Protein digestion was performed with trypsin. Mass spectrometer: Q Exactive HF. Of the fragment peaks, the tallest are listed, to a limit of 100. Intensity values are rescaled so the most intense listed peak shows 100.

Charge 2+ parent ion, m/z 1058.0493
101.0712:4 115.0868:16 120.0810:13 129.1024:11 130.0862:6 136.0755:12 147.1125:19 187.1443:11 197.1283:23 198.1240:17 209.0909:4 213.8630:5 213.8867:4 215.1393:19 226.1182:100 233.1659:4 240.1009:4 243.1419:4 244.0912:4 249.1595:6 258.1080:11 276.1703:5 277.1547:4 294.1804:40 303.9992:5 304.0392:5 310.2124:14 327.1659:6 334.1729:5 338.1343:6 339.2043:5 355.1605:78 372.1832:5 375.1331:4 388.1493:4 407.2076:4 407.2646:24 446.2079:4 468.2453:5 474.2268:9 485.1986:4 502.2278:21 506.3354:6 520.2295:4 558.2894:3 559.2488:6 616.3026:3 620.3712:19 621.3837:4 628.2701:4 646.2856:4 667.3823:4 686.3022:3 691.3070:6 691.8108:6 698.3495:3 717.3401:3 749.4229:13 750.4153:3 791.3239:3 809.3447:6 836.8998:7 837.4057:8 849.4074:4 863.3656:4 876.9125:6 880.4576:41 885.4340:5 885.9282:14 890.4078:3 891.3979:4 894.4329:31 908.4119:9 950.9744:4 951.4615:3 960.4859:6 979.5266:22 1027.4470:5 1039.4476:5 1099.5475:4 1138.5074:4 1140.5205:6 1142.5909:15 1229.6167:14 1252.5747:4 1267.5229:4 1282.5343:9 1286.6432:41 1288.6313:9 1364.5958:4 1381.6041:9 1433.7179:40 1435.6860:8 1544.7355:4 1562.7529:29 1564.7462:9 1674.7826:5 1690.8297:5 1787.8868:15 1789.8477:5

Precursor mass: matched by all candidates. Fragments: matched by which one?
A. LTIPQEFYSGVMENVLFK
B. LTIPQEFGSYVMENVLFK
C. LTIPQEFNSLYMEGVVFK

B, i.e. LTIPQEFGSYVMENVLFK.

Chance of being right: 0.99
Peak annotations: {"226.12": "int PQ", "355.16": "int PQE", "880.46": "y7", "1286.64": "y11", "294.18": "y2", "1433.72": "y12", "894.43": "y15++", "1562.75": "y13", "407.26": "y3", "197.13": "b2-H2O", "979.53": "y8", "502.23": "int PQEF", "620.37": "y5", "147.11": "y1", "215.14": "b2", "198.12": "int PQ-CO", "1142.59": "y9", "1787.89": "y15", "310.21": "b3-H2O", "1229.62": "y10", "885.93": "y15-NH3++", "749.42": "y6", "120.08": "immonium F", "136.08": "immonium Y", "258.11": "int QE", "187.14": "a2", "129.10": "y1-H2O", "837.41": "y14-NH3++", "836.90": "y14-H2O++", "559.25": "int PQEFG", "506.34": "y4", "130.09": "y1-NH3", "1690.83": "y14", "468.25": "int IPQE", "339.20": "int IPQ", "885.43": "y15-H2O++", "276.17": "y2-H2O", "244.09": "int EN", "646.29": "int PQEFGS", "1544.74": "y13-H2O", "375.13": "int MEN", "950.97": "y16++", "101.07": "immonium Q", "277.15": "y2-NH3"}